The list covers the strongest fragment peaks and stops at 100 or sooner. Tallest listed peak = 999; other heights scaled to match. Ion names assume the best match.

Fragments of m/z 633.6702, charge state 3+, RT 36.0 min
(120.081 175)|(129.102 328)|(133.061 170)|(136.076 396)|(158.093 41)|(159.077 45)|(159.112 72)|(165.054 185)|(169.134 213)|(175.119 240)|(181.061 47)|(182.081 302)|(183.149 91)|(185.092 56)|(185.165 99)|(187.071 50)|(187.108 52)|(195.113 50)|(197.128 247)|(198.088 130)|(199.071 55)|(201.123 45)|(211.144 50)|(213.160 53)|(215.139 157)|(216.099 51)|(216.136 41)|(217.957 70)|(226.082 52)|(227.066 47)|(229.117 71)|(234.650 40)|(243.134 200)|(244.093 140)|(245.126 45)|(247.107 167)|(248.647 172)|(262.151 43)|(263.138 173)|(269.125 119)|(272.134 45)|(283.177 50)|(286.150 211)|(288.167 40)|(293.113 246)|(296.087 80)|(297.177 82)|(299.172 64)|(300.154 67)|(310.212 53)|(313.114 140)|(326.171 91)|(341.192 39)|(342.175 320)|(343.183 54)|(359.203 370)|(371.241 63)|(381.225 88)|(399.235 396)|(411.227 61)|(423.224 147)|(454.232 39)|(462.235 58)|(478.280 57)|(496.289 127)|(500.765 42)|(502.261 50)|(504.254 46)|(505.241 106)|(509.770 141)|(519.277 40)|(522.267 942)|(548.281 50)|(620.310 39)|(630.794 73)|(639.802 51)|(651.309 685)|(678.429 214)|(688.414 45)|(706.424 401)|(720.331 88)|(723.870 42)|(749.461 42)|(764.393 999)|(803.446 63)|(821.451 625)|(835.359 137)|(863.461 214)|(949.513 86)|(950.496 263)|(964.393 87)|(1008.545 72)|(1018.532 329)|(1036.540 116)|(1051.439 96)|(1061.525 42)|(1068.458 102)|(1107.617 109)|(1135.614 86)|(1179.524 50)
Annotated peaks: 136.076 -> imm Y, 158.093 -> y1-NH3, 159.112 -> int SV-CO, 175.119 -> y1, 183.149 -> int LP-CO, 185.092 -> int PS, 185.165 -> int VI-CO, 187.108 -> int SV, 195.113 -> int PP, 198.088 -> int QS-H2O, 201.123 -> int LD-CO, 211.144 -> int LP, 213.160 -> int VI, 215.139 -> int IE-CO, 216.099 -> int QS, 229.117 -> int LD, 243.134 -> int IE, 244.093 -> int DQ, 245.126 -> y2-NH3, 248.647 -> b4++, 262.151 -> y2, 269.125 -> b2-NH3, 286.150 -> b2, 288.167 -> b5-H2O++, 293.113 -> int EY, 297.177 -> b5++, 326.171 -> int PLD, 341.192 -> y3-H2O, 342.175 -> y3-NH3, 359.203 -> y3, 371.241 -> a3, 381.225 -> b3-H2O, 399.235 -> b3, 411.227 -> b7++, 423.224 -> int PPLD, 454.232 -> int PLDQ, 478.280 -> b4-H2O, 496.289 -> b4, 504.254 -> y4-H2O, 505.241 -> y4-NH3, 509.770 -> b9-H2O++, 522.267 -> y4, 651.309 -> y5, 678.429 -> a6, 688.414 -> b6-H2O, 706.424 -> b6, 764.393 -> y6, 803.446 -> b7-H2O, 821.451 -> b7, 863.461 -> y7, 949.513 -> b8, 950.496 -> y8, 1008.545 -> a9, 1018.532 -> b9-H2O, 1036.540 -> b9, 1061.525 -> y9-NH3, 1107.617 -> a10, 1135.614 -> b10
Candidate: ERLPPLDQSVIEYPSR - very strong, 99%
Elemental formula: C84H135N23O27 | Mass error: -0.5 ppm | Intensity explained: 72% | Cleavages seen: 14 of 15 | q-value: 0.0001 | Precursor neutral mass: 1897.989 Da | Specificity: one end was not made by the enzyme

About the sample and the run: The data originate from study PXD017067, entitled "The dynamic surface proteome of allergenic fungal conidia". Experimental condition: organism: Alternaria alternata; material: resting conidia. Proteins were digested with trypsin. Data acquired on Q Exactive.